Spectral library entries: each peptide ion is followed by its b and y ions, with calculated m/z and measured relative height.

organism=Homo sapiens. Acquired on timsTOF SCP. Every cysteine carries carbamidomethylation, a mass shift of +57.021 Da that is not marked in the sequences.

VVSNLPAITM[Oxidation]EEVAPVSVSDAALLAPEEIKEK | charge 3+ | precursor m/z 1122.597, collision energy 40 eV
400.219	33	b4
513.303	100	b5
585.342	54	y10 2+
656.380	54	y12 2+
681.393	43	b7
794.477	27	b8
872.472	26	y7
1286.657	44	y24 2+

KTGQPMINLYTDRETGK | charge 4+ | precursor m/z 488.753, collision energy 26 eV
287.171	60	b3
305.182	76	y3
353.180	48	y6 2+
403.704	78	y7 2+
415.230	91	b4
485.235	93	y8 2+
512.283	55	b5
541.777	53	y9 2+
590.326	29	y5
598.799	65	y10 2+
643.323	54	b6
655.341	48	y11 2+
705.353	55	y6
756.407	69	b7
806.400	100	y7
870.450	44	b8
969.464	14	y8
1082.548	18	y9

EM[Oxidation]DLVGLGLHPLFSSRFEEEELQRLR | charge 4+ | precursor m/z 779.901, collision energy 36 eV
392.112	88	b3
472.270	7	y7 2+
505.196	64	b4
604.265	65	b5
796.413	100	y12 2+
1143.603	64	y18 2+

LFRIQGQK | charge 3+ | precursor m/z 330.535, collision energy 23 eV
332.193	39	y3
365.222	87	y6 2+
417.261	67	b3
438.756	100	y7 2+
460.251	56	y4
573.336	56	y5

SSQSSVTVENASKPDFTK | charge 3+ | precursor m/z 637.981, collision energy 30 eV
303.130	76	b3
390.162	30	b4
395.229	25	y3
504.261	38	y9 2+
568.783	62	y10 2+
607.309	27	y5
618.317	37	y11 2+
668.841	100	y12 2+
677.310	26	b7
718.375	66	y13 2+
735.404	13	y6
761.891	57	y14 2+
776.378	33	b8
805.407	51	y15 2+
822.436	36	y7
869.436	65	y16 2+
893.473	15	y8
1007.516	18	y9
1136.558	14	y10
1235.627	26	y11

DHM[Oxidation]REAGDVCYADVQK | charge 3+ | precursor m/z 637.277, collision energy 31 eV
442.203	98	y7 2+
464.683	73	b8 2+
489.267	92	y4
514.217	98	b9 2+
560.304	83	y5
711.282	78	b12 2+
723.367	67	y6
755.851	100	y13 2+
756.309	54	b6
768.796	61	b13 2+
883.398	49	y7
928.358	53	b8

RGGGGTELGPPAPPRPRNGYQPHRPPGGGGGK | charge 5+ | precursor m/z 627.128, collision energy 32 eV
391.717	54	y9 2+
508.773	100	y11 2+
615.285	83	b7
728.369	54	b8
785.390	63	b9

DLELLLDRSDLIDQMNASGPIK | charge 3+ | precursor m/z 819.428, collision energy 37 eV
229.118	43	b2
358.161	73	b3
414.271	39	y4
471.245	100	b4
473.245	10	y9 2+
484.774	23	b8 2+
501.303	28	y5
572.340	43	y6
584.329	40	b5
585.804	62	b10 2+
587.300	74	y11 2+
642.346	43	b11 2+
686.383	38	y7
697.413	25	b6
698.888	48	b12 2+
817.424	38	y8
880.436	44	y16 2+
936.978	63	y17 2+
942.972	37	b16 2+
945.482	20	y9
993.520	30	y18 2+
1050.062	46	y19 2+
1060.509	12	y10
1114.583	31	y20 2+
1170.600	38	b10
1283.684	35	b11
1396.768	9	b12